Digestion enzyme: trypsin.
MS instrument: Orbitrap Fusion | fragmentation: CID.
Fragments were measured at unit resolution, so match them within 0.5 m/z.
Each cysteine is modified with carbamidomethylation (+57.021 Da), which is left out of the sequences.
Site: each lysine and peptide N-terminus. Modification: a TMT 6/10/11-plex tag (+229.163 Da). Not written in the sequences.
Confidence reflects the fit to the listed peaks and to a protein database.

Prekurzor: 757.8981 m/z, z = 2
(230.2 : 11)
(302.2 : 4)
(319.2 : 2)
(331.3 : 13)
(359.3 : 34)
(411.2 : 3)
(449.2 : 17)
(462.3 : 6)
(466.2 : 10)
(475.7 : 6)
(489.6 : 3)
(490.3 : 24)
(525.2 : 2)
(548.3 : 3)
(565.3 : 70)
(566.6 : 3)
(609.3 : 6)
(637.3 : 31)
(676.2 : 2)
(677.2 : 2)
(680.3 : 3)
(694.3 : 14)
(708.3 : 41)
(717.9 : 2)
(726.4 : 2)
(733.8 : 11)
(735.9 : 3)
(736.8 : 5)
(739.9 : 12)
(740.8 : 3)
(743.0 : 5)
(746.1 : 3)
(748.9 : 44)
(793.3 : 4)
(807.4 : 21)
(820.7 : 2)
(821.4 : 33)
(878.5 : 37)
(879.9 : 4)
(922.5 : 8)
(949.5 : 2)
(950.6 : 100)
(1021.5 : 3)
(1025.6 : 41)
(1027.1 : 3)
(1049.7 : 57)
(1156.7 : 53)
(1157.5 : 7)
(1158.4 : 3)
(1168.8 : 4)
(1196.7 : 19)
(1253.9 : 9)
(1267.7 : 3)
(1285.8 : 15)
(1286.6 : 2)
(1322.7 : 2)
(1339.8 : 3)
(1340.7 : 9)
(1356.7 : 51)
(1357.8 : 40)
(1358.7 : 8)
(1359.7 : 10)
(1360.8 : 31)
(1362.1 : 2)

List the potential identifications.
EMFALEVFGSR
Match confidence: very strong, 99%

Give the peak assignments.
302.2  y3-17
319.2  y3
331.3  a1
359.3  b1
449.2  y4-17
462.3  a2
466.2  y4
490.3  b2
548.3  y5-17
565.3  y5
609.3  a3
637.3  b3
676.2  y6-18
680.3  a4
694.3  y6
708.3  b4
748.9  precursor-18^2
807.4  y7
821.4  b5
878.5  y8
922.5  a6
950.6  b6
1025.6  y9
1049.7  b7
1156.7  y10
1157.5  y10 iso1
1196.7  b8
1253.9  b9
1322.7  b10-18
1340.7  b10